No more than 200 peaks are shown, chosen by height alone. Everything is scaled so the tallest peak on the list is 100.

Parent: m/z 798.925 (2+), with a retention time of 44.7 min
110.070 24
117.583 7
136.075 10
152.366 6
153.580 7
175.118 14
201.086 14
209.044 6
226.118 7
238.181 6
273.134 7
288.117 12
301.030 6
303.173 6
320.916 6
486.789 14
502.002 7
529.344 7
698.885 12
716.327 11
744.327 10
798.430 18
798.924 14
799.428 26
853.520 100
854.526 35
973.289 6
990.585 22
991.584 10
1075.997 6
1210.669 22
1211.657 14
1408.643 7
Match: AESVGYHPQVILAGR
Estimated confidence: 0.99
PTMs: none
Formula: C71H113N21O21
Theoretical neutral mass: 1595.8420 Da
Intensity explained: 72%
Bond coverage: 8 of 14
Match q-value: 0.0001
Organism: Nitrospira moscoviensis
Residues the ladder does not order: A1-E2, G5-Y6, P8-V10, A13-G14
Annotated peaks:
mz,ion
110.070,imm(H)
136.075,imm(Y)
175.118,y1
201.086,b2
226.118,int(PQ)
288.117,b3
303.173,y3
529.344,y5
698.885,y13++
744.327,b7
798.924,prec++
799.428,prec++ isotope
853.520,y8
854.526,y8 isotope
990.585,y9
991.584,y9 isotope
1210.669,y11

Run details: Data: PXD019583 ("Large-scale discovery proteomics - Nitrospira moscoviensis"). Organism of origin: Nitrospira moscoviensis. Conditions of this sample: run type: fraction series; strain: M-1; genome: NZ_CP011801.1; material: cells; medium: NOB mineral salts medium with nitrite; setting: membrane bioreactor, steady state; extract: soluble protein fraction, high pH reversed-phase fractionated; fraction: high pH fraction 4. The digest was prepared with trypsin. Tandem mass spectra were obtained on Q Exactive.